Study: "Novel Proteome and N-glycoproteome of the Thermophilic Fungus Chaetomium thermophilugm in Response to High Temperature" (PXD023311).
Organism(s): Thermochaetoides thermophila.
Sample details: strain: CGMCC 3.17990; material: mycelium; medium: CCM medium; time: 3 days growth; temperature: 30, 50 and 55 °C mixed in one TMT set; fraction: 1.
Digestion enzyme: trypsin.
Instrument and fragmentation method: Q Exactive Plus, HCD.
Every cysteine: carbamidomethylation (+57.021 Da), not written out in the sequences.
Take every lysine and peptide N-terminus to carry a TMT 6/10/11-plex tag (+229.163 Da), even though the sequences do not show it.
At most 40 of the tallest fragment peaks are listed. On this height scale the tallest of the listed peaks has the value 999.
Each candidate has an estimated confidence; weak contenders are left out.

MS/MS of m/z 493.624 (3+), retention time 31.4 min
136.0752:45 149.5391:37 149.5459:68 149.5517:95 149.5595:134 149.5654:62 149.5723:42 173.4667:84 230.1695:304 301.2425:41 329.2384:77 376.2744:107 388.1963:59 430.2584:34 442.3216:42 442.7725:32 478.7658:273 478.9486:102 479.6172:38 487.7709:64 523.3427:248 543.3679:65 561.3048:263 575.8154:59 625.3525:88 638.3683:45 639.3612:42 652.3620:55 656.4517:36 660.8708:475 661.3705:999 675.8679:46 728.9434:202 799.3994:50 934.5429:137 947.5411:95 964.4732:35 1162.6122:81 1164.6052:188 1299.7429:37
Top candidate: VITIYDFK plus a sodium ion in place of a proton (+21.982 Da), site not determined
Reliability: tentative, 40%
Alternative assignments: none in contention
Fragment assignments: 136.0752 [immonium Y], 230.1695 [whole tag], 301.2425 [a1], 329.2384 [b1], 376.2744 [y1], 442.3216 [b2], 523.3427 [y2], 543.3679 [b3], 575.8154 [y7 2+], 656.4517 [b4]